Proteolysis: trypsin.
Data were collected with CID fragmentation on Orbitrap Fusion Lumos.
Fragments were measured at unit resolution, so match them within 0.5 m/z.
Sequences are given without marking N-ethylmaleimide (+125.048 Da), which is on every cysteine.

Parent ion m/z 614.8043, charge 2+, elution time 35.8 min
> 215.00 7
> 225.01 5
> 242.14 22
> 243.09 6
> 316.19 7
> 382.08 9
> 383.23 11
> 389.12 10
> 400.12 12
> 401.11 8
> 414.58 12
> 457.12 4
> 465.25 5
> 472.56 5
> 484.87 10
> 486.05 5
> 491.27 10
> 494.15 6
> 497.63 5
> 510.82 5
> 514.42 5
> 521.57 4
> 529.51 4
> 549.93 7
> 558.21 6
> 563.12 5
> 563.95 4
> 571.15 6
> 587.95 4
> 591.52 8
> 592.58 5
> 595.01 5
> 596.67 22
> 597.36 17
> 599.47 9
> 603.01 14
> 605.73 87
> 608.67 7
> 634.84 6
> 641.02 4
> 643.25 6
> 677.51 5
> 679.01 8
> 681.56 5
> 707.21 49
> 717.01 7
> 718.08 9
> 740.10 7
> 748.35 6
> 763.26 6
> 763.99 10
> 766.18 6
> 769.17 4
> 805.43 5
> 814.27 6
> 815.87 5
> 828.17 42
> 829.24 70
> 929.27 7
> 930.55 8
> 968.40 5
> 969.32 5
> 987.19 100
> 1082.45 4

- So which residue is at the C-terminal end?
  Arginine, i.e. R.

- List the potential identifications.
  LQGTPECSLR - confident

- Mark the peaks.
  225.01 b2-NH3
242.14 b2
382.08 b4-H2O
383.23 b4-NH3
400.12 b4
494.15 y8²⁺
603.01 y4
605.73 precursor-H2O²⁺
829.24 y6
987.19 y8

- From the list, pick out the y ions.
  y4, y6 and y8.

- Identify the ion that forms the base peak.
  The m/z 987.19 peak is y8, meaning the last 8 residues (GTPECSLR), charge 1+.